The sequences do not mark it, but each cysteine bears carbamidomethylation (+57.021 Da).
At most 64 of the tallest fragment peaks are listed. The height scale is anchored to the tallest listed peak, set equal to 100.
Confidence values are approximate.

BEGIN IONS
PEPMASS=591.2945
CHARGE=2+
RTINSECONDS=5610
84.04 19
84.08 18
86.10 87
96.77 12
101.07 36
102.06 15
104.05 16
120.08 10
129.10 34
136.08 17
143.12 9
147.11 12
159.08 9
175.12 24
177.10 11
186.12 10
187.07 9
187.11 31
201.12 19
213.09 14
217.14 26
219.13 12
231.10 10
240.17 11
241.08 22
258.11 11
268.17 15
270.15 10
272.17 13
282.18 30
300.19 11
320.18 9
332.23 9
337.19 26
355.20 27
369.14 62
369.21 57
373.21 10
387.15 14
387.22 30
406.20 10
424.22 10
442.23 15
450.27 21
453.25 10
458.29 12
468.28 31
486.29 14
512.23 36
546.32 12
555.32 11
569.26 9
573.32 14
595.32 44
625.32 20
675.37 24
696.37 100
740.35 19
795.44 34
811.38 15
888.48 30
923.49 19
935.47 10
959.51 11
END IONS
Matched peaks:
175.12 → y1 +R
595.32 → y5
696.37 → y6 +T
795.44 → y7 +V
923.49 → y8 +Q
387.15 → b3 +EEQ
453.25 → y8-H2O 2+
241.08 → b2-H2O
369.14 → b3-H2O
569.26 → b5-H2O
102.06 → a1
231.10 → a2
84.04 → E-H2O immonium
86.10 → L/I immonium
101.07 → Q immonium
136.08 → Y immonium
Putative peptide: EEQVTGSYLR, confident, 99%
Chemical formula: C50H80N14O19; Matched intensity: 38%; Bond coverage: 5 of 9; Measured neutral mass: 1180.574 Da; Peptide ends: one end was not made by the enzyme; Residues the ladder does not order: G6-L9

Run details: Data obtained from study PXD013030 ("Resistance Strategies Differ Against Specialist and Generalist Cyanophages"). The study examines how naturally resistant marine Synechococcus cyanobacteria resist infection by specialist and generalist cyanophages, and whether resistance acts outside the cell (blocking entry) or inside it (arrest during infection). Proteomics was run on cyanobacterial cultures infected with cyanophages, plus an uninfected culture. Experimental condition: organism: Synechococcus; treatment: cyanophage infection. The digest was prepared with trypsin. Instrument used: Q Exactive. Fragmentation used: HCD.